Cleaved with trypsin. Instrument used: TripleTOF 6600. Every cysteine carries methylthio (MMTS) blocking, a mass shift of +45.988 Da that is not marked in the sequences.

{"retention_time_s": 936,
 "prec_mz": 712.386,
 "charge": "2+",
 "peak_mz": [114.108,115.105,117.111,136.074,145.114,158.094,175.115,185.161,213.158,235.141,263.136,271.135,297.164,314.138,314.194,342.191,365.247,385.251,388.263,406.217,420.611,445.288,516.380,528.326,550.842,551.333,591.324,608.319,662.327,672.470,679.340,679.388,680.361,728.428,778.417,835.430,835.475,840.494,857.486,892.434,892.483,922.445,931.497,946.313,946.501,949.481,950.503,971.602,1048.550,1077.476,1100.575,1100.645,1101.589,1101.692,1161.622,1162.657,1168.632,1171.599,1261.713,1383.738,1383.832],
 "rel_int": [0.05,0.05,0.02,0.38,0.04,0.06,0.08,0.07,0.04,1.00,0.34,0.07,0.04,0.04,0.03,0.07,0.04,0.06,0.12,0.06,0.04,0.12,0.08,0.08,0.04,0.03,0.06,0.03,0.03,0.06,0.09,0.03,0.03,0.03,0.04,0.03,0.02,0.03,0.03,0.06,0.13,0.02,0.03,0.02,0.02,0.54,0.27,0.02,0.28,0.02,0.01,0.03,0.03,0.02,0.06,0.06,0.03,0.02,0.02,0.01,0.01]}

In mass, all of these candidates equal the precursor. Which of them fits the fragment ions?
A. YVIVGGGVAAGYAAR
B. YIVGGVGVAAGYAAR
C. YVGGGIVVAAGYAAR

Chosen: A (YVIVGGGVAAGYAAR).

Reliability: very strong
Labelled peaks:
mz,ion
136.074,immonium Y
158.094,y1-NH3
175.115,y1
185.161,int VI-CO
213.158,int VI
235.141,a2
263.136,b2
271.135,int VGGG
608.319,y6
662.327,y7-NH3
679.340,y7
778.417,y8
835.430,y9
892.483,y10
949.481,y11
1048.550,y12
1161.622,y13